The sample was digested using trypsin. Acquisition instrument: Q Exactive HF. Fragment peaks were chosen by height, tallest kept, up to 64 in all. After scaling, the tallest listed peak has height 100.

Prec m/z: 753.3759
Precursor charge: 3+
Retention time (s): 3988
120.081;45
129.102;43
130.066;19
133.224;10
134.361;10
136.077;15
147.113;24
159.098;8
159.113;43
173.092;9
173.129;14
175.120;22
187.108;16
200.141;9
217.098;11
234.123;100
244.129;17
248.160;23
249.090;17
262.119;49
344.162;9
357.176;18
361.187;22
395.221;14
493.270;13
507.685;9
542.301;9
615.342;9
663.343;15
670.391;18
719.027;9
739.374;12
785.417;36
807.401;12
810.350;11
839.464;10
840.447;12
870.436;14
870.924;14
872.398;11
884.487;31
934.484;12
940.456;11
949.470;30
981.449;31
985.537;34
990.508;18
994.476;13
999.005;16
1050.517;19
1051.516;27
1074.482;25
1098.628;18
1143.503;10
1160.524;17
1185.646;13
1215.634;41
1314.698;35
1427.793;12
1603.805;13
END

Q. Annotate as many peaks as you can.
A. 147.113 y1, 248.160 y2, 542.301 y4, 670.391 y5, 785.417 y6, 884.487 y7, 985.537 y8, 493.270 y8++, 1098.628 y9, 1185.646 y10, 870.436 y15++, 949.470 y17++, 999.005 y18++, 262.119 b2, 361.187 b3, 872.398 b8, 129.102 y1-H2O, 940.456 y17-H2O++, 344.162 b3-NH3, 234.123 a2, 159.113 VS-CO internal, 187.108 VS internal, 244.129 DK internal, 120.081 Imm-F

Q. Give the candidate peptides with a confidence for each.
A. NFVSAHDTNSSLTVDKFFTK (0.99)